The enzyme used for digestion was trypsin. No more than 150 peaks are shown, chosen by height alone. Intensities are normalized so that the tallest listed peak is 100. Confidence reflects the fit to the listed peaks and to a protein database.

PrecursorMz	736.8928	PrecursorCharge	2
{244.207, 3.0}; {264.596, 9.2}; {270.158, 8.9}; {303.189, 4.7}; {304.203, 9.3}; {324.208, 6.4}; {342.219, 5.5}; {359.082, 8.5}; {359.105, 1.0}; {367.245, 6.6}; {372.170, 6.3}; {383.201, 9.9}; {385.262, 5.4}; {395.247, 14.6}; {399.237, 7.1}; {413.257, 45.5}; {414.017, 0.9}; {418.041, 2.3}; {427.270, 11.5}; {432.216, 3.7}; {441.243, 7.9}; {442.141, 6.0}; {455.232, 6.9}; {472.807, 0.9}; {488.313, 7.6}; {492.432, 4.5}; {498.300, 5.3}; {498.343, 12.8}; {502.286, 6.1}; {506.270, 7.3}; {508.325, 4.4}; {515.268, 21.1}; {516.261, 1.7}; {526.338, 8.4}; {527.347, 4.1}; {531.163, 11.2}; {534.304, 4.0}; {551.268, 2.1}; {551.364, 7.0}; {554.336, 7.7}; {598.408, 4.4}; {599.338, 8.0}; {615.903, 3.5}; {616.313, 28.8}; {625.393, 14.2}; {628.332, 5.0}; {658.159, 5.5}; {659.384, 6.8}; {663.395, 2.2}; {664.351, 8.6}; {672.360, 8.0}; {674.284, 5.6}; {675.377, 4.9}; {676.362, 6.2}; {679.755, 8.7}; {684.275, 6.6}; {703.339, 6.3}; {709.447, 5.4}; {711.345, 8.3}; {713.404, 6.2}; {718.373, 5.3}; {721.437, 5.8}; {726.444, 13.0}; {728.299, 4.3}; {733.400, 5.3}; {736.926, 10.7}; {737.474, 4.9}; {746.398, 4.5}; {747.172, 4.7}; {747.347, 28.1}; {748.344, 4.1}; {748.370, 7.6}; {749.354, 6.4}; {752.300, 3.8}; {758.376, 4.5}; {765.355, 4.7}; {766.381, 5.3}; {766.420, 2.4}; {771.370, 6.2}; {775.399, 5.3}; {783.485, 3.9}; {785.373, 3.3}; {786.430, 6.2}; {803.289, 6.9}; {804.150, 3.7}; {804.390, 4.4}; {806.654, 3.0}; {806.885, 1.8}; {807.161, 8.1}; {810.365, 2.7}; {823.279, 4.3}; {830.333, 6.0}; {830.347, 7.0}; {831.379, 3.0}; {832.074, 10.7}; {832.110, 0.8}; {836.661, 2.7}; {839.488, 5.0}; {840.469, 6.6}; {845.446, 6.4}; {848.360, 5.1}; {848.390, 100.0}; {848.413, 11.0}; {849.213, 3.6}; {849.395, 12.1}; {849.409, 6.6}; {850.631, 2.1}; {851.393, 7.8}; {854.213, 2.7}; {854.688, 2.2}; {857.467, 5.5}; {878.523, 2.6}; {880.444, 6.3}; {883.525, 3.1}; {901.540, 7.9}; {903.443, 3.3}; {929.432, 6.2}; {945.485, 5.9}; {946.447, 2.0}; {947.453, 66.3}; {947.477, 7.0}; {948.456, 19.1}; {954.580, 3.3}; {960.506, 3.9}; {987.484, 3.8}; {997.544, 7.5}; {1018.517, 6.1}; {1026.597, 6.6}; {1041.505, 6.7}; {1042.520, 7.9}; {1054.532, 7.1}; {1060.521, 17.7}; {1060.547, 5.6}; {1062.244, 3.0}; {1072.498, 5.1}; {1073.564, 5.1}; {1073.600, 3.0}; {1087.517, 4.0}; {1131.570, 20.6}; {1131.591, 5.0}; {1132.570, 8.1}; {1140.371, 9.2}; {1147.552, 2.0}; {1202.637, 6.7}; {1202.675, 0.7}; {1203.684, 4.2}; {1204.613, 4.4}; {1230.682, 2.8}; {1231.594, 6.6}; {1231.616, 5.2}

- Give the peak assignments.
  515.27,y4
616.31,y5
625.39,b6
672.36,y12++
726.44,b7
747.35,y6
748.34,y6 isotope
831.38,y7-NH3
848.39,y7
849.40,y7 isotope
857.47,b8
947.45,y8
948.46,y8 isotope
1042.52,y9-H2O
1060.55,y9
1131.59,y10

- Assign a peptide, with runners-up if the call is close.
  {"EIVALVTMTPDQR": 0.99}

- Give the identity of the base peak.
  For m/z 848.390, the assignment is y7: the last 7 residues (TMTPDQR), charge 1+.

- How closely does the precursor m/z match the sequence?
  Calculated m/z: 736.8925; error: +0.4 ppm.

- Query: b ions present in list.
  b6, b7 and b8.